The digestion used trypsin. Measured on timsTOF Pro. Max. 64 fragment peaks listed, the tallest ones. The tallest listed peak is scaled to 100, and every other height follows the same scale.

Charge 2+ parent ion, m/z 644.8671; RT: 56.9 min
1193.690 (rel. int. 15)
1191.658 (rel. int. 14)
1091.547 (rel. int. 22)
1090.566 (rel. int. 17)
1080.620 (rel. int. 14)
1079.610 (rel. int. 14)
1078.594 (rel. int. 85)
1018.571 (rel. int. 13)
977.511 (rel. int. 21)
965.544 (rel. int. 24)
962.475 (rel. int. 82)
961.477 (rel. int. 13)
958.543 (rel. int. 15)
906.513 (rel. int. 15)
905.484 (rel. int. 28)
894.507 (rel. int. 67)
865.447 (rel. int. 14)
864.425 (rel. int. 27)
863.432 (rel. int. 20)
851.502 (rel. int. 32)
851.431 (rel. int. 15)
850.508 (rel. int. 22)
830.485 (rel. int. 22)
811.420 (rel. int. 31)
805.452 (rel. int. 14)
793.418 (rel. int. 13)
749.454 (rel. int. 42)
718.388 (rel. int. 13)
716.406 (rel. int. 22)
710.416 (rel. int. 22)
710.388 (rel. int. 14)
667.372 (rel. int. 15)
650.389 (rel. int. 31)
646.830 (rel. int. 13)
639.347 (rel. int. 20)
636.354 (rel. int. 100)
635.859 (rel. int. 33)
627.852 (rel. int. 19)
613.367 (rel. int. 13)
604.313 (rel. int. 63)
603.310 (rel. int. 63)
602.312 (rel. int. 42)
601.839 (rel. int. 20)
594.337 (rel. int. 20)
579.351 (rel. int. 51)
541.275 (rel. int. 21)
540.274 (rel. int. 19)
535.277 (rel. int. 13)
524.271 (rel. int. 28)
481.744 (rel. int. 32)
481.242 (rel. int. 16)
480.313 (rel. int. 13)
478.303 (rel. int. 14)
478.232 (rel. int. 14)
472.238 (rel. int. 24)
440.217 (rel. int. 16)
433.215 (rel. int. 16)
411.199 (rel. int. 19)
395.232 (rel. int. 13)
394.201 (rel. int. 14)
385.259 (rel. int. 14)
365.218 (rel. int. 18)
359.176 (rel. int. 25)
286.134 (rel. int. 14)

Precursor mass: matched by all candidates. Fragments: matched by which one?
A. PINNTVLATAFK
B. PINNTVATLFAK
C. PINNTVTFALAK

Answer: B (PINNTVATLFAK).

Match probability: 0.99
Fragment annotation:
* 365.218 = y(3)
* 478.303 = y(4)
* 540.274 = b(5)
* 579.351 = y(5)
* 635.859 = prec-H2O^2+
* 636.354 = prec-NH3^2+
* 639.347 = b(6)
* 650.389 = y(6)
* 710.388 = b(7)
* 749.454 = y(7)
* 793.418 = b(8)-H2O
* 811.420 = b(8)
* 850.508 = y(8)
* 906.513 = b(9)-H2O
* 1078.594 = y(10)
* 1191.658 = y(11)